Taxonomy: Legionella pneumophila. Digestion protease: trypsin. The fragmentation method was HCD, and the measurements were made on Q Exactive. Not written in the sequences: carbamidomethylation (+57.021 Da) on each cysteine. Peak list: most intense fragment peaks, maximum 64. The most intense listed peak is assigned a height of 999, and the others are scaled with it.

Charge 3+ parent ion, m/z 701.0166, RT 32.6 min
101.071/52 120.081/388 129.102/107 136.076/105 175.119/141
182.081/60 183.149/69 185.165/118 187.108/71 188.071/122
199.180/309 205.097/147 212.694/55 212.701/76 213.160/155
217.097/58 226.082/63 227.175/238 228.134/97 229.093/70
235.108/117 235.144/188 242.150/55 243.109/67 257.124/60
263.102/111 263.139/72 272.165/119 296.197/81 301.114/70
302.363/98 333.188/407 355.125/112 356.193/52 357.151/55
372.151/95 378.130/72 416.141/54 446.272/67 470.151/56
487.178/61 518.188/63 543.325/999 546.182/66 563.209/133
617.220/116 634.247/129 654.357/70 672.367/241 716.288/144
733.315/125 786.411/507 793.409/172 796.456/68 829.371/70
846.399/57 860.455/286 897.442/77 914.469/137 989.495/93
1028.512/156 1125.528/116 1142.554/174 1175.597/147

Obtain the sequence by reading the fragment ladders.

Neutral precursor mass: 2100.028 Da, from m/z 701.0166 at charge 3+.

The y-ion series, read from the C-terminus, with a start of 19.018 (water plus a proton):
y1 175.119: +156.101 = R
y3 333.188: +158.069 = possibly A + S, or G + T
y4 446.272: +113.084 = L/I
y5 543.325: +97.053 = P
y6 672.367: +129.042 = E
y7 786.411: +114.044 = N
y8 914.469: +128.058 = Q
y9 1028.512: +114.043 = N
y10 1142.554: +114.042 = N
Whole peptide (MH+) minus the last y ion: 958.48 = a gap, left open

The b-ion series, read from the N-terminus, with a start of 1.007 (one proton):
b2 263.102: +262.095 = possibly D + F, or M + M
b3 378.130: +115.028 = D
b5 563.209: +185.079 = possibly A + N, or G + Q
b6 634.247: +71.038 = A
b7 733.315: +99.068 = V
b8 846.399: +113.084 = L/I

The complement of y 1142.554 lies 113.09 from b 846.399: L/I

Together the steps give <262.095>D<185.079>AVLLNNQNEPL<158.069>R, with each open stretch written as its mass. L is written for L/I.

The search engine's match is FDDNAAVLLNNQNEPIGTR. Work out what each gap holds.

262.095 Da is FD, whose residues add up to 262.095.
185.079 Da is NA, whose residues add up to 185.080.
158.069 Da is GT, whose residues add up to 158.069.
Whole peptide: calculated 2100.024 Da, measured 2100.028.

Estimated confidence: 99%
Fragment assignments: 101.071 -> imm. Q; 120.081 -> imm. F; 175.119 -> y1; 185.165 -> VL-CO internal; 199.180 -> LL-CO internal; 213.160 -> VL internal; 227.175 -> LL internal; 228.134 -> LN internal; 229.093 -> NN internal; 235.108 -> a2; 242.150 -> AAV internal; 243.109 -> NQ internal; 257.124 -> NAA internal; 263.102 -> b2; 272.165 -> y5(2+); 301.114 -> DNA internal; 333.188 -> y3; 356.193 -> NAAV internal; 357.151 -> NNQ internal; 372.151 -> QNE internal; 378.130 -> b3; 416.141 -> DDNA internal; 446.272 -> y4; 543.325 -> y5; 546.182 -> b5-NH3; 563.209 -> b5; 617.220 -> b6-NH3; 634.247 -> b6; 654.357 -> y6-H2O; 672.367 -> y6; 716.288 -> b7-NH3; 733.315 -> b7; 786.411 -> y7; 829.371 -> b8-NH3; 846.399 -> b8; 897.442 -> y8-NH3; 914.469 -> y8; 1028.512 -> y9; 1125.528 -> y10-NH3; 1142.554 -> y10